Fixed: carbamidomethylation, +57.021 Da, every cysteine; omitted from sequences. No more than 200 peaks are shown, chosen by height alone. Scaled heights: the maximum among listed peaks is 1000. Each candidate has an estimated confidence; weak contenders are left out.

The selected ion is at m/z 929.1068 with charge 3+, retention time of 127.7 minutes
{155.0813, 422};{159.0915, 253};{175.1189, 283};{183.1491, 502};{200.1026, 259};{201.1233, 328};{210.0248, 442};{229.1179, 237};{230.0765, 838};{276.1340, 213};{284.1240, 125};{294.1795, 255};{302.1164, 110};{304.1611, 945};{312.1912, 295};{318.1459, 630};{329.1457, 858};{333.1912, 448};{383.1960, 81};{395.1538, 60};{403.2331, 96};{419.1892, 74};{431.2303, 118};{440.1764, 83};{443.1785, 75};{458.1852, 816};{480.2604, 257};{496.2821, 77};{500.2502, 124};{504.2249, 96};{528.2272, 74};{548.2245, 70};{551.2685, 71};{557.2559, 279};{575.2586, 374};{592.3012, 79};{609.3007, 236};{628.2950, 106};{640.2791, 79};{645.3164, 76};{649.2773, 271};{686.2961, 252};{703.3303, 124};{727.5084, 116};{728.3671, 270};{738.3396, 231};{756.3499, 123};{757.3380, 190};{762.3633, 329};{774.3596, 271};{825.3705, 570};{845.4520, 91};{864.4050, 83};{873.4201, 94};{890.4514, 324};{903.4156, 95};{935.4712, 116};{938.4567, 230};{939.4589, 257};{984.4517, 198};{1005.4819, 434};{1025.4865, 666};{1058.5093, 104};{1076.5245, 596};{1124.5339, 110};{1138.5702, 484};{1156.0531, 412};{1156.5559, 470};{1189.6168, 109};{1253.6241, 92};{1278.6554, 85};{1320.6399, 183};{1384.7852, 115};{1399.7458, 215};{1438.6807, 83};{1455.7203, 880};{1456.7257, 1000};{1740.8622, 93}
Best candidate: NDVEVAQFQNNAPGYLSLSEEFWK, 99%
Mods: none; Formula: C126H181N31O41; Calculated mass: 2784.3031 Da; Precursor error: -1.6 ppm; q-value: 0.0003; Species: Salmo salar
Ion assignments:
ion	m/z
immonium W	159.0915
b2	230.0765
PGY internal	318.1459
b3	329.1457
y2	333.1912
PGYL internal	431.2303
b4-H2O	440.1764
b4	458.1852
y3	480.2604
b5	557.2559
y4	609.3007
b6	628.2950
y12^2	728.3671
y5	738.3396
b7	756.3499
y6	825.3705
b8	903.4156
y7	938.4567
y7 M+1	939.4589
y8	1025.4865
y9	1138.5702
y20-NH3^2	1156.0531
y20-NH3^2 M+1	1156.5559
y12-NH3	1438.6807
y12	1455.7203
y12 M+1	1456.7257

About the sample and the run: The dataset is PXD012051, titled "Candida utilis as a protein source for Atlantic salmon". Sample origin: Salmo salar. Sample details: material: blood plasma. Peptides were produced with trypsin as the protease. The mass spectrometer used for acquisition was Q Exactive.